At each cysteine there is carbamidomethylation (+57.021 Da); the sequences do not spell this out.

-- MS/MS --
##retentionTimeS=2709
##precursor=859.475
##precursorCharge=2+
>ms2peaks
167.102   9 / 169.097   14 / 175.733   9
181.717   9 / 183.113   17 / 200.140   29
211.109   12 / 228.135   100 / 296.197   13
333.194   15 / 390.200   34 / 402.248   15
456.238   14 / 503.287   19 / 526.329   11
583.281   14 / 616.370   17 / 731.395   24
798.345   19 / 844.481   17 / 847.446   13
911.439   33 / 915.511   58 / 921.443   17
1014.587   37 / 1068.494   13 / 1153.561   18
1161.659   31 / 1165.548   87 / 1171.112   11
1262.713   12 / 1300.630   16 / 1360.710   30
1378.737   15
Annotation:
390.200,y3 +NEK
503.287,y4 +L
616.370,y5 +L
731.395,y6 +D
844.481,y7 +L
915.511,y8 +A
1014.587,y9 +V
1161.659,y10 +F
1262.713,y11 +T
228.135,b2 +LN
1360.710,y12-NH3
211.109,b2-NH3
200.140,a2
Rank 1: LNIDTFVALDLLNEK
Assignment confidence: secure, 99%
PTMs: none
Intensity explained: 53%
Bonds covered: 10 of 14
Residues whose order the peaks leave open: L1-N2, I3-D4, N13-K15
Another precursor seems to contribute: FHGDLNNILEFIPFSESTDLNR [z=3] - y3 402.248, b8 911.439, y9 1068.494, b10 1153.561, y10 1165.548, b11 1300.630

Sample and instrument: Experimental condition: organism: Plasmodium falciparum; strain: NF54; extract: streptavidin pull-down of biotinylated proteins; method: nanoLC-MS/MS Orbitrap Exploris 480 DDA positive mode. Digestion was done with trypsin. Method used for fragmentation: HCD.